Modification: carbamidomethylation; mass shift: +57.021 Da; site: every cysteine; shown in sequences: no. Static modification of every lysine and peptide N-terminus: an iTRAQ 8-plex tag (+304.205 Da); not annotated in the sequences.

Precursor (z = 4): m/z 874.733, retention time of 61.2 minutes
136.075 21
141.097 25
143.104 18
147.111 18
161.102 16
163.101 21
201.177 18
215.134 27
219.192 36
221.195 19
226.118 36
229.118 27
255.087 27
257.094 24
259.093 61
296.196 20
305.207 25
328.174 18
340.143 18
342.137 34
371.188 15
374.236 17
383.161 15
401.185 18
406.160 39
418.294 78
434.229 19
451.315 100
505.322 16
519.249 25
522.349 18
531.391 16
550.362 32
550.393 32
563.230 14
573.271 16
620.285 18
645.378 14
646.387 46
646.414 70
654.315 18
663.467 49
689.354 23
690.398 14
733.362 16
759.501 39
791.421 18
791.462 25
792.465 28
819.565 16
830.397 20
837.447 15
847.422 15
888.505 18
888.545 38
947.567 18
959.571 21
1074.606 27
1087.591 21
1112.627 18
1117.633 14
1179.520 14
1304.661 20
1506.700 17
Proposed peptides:
* LIDLEADDDDSVVVTLVPQYGDGVIVK	high
Chemical formula: C142[13C]14H255N35[15N]2O52
Theoretical neutral mass: 3494.8857 Da
Explained intensity: 34%
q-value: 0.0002
Observed mass: 3494.903 Da
Residues whose order the peaks leave open: D10-S11, V12-V17, P18-D22, G23-V24
Annotation: 451.315 = y1 | 550.393 = y2 | 663.467 = y3 | 819.565 = y5 | 690.398 = y10++ | 418.294 = b1 | 531.391 = b2 | 646.414 = b3 | 759.501 = b4 | 888.545 = b5 | 959.571 = b6 | 1074.606 = b7 | 1304.661 = b9 | 1506.700 = b11 | 136.075 = imm Y

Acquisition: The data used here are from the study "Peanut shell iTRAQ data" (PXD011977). The biological source of the sample is Arachis hypogaea. Experimental condition: run type: fraction series; material: shell; extract: high-pH reversed-phase peptide fraction; itraq channels: mixed treatment conditions. Digestion: trypsin. Tandem mass spectra were obtained on TripleTOF 5600.